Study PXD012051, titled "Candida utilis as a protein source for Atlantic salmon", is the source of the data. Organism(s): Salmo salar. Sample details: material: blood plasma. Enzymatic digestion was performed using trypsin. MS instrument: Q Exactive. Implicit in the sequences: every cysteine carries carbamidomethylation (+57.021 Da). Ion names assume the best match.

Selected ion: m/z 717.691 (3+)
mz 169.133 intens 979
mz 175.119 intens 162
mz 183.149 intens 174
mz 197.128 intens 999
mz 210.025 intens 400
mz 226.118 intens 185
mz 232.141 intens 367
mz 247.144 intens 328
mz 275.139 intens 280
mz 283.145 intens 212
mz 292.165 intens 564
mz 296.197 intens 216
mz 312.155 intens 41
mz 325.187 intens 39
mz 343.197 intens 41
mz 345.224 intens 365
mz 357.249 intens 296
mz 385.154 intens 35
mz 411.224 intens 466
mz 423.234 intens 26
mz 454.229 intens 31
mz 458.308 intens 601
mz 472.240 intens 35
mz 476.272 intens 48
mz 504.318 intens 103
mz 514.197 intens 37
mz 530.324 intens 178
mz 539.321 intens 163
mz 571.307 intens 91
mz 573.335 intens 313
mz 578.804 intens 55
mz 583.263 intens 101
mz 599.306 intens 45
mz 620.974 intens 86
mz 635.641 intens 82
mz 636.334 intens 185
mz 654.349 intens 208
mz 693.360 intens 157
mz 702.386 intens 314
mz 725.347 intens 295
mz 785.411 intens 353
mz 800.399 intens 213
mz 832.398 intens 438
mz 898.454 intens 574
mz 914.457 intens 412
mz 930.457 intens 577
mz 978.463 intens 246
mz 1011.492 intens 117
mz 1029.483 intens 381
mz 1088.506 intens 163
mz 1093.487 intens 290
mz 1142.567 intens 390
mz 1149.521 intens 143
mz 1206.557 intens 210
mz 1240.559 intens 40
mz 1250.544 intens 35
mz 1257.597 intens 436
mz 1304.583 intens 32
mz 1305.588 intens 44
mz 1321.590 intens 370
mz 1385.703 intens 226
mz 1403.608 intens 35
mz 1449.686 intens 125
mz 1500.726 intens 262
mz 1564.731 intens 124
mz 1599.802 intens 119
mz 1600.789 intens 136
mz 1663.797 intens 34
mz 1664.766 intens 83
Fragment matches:
- y1 +R, 175.119
- y2 +G, 232.141
- y3 +L, 345.224
- y4 +I, 458.308
- y5 +D, 573.335
- y8 +EM(ox)E, 978.463
- y9 +D, 1093.487
- y10 +L, 1206.557
- y11 +D, 1321.590
- y13 +DK, 1564.731
- y14 +V, 1663.797
- y14^2, 832.398
- y16^2 +PV, 930.457
- b2 +YK, 292.165
- b6, 702.386
- b12, 1449.686
- b12^2, 725.347
- y7-CH4SO, 785.411
- y8-CH4SO, 914.457
- y9-CH4SO, 1029.483
- y10-CH4SO, 1142.567
- y11-CH4SO, 1257.597
- y11-NH3, 1304.583
- y13-CH4SO, 1500.726
- y14-CH4SO^2, 800.399
- y16-CH4SO^2, 898.454
- b2-NH3, 275.139
- b10-NH3^2, 578.804
- b12-CH4SO, 1385.703
- PVV internal, 296.197
- VDK internal, 343.197
- PVVD internal, 411.224
- DKDL internal, 472.240
- PVVDK internal, 539.321
- PVVDKD internal, 654.349
- y11-NH3 iso1, 1305.588
Top hit: YKPVVDKDLDEM(ox)EDILGR, near certain, 99%
Mods: oxidation on M12
Molecular formula: C93H151N23O33S
Monoisotopic mass: 2150.0565 Da
Backbone bonds with an ion: 14 of 17
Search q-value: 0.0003
Taxon: Salmo salar
Observed mass: 2150.051 Da
Residues the ladder does not order: Y1-K2, P3-V4, E11-M12